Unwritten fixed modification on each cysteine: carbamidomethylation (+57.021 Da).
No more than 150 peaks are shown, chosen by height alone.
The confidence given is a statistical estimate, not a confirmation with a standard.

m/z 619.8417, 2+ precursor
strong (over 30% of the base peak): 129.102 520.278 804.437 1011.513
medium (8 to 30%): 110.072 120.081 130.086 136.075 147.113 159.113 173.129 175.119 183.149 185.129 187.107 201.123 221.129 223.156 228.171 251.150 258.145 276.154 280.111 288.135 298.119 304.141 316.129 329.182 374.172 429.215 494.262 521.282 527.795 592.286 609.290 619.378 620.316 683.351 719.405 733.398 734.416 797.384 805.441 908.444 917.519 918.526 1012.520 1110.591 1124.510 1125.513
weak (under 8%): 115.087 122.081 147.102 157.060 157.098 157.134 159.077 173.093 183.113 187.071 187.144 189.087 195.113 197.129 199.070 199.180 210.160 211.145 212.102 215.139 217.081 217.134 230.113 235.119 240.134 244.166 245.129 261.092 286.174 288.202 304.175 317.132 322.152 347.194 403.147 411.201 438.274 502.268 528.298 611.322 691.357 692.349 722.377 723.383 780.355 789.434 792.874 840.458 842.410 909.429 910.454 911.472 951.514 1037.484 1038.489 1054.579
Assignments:
y1 +K: 147.113
y2 +E: 276.154
y4 +PF: 520.278
y5 +Y: 683.351
y6 +N: 797.384
y7 +I: 910.454
y8 +T: 1011.513
y9 +V: 1110.591
b2 +KV: 228.171
b6: 719.405
y1-H2O: 129.102
y1-NH3: 130.086
y2-H2O: 258.145
y4-H2O: 502.268
y6-NH3: 780.355
b2-H2O: 210.160
b2-NH3: 211.145
parent-NH3²⁺: 611.322
TIN internal: 329.182
PFE internal: 374.172
F immonium: 120.081
Y immonium: 136.075
y4+i: 521.282
y8+i: 1012.520
Likeliest peptide: KVTINYPFEK
Match probability: 99%
Modified residues: none | Error: -1.5 ppm | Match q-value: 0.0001 | Measured neutral mass: 1237.669 Da | Order not shown by the fragments: P7-F8

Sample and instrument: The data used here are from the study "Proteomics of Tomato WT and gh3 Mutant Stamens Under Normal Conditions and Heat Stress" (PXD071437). The sample material stems from Solanum lycopersicum. Sample conditions: strain: Micro-Tom; material: stamens from 10 mm floral buds. The proteins were cleaved with trypsin. MS instrument: Q Exactive.